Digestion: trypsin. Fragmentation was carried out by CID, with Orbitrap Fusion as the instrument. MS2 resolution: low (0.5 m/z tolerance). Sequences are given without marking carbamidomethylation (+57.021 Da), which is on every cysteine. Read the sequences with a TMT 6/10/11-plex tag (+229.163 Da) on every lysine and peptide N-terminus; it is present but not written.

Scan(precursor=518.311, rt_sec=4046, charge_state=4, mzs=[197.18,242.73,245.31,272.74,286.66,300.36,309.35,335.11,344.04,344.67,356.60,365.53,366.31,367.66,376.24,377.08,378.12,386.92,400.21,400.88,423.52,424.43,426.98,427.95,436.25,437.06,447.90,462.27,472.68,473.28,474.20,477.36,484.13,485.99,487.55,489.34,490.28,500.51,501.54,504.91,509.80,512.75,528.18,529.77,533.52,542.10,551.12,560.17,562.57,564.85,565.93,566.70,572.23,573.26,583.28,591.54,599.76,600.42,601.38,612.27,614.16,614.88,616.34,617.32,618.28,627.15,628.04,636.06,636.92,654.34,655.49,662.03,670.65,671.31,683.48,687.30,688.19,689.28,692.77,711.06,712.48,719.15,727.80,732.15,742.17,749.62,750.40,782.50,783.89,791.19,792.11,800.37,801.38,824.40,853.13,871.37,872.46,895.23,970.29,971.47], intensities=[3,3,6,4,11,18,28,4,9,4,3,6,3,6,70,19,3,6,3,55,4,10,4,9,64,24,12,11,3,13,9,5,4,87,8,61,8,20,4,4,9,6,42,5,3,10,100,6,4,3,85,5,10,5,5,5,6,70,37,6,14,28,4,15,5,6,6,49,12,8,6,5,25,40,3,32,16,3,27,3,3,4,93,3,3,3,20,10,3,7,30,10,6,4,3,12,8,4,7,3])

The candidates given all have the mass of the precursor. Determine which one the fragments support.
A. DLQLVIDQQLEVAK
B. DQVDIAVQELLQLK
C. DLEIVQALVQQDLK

Result: B, DQVDIAVQELLQLK. Tally of matched b and y ions: 2 for A, 17 for B and 8 for C.

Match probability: 99%
Assigned peaks: 309.35 y3 2+, 376.24 y1, 377.08 y1 iso1, 473.28 b2, 485.99 b7 2+, 489.34 y2, 490.28 y2 iso1, 551.12 y7 2+, 572.23 b3, 600.42 y8 2+, 614.16 b9 2+, 617.32 y3, 618.28 y3 iso1, 636.06 y9 2+, 671.31 b10 2+, 687.30 b4, 688.19 b4 iso1, 692.77 y10 2+, 727.80 b11 2+, 750.40 y11 2+, 782.50 b12-H2O 2+ or b5-H2O, 800.37 b5, 801.38 b5 iso1, 871.37 b6, 872.46 b6 iso1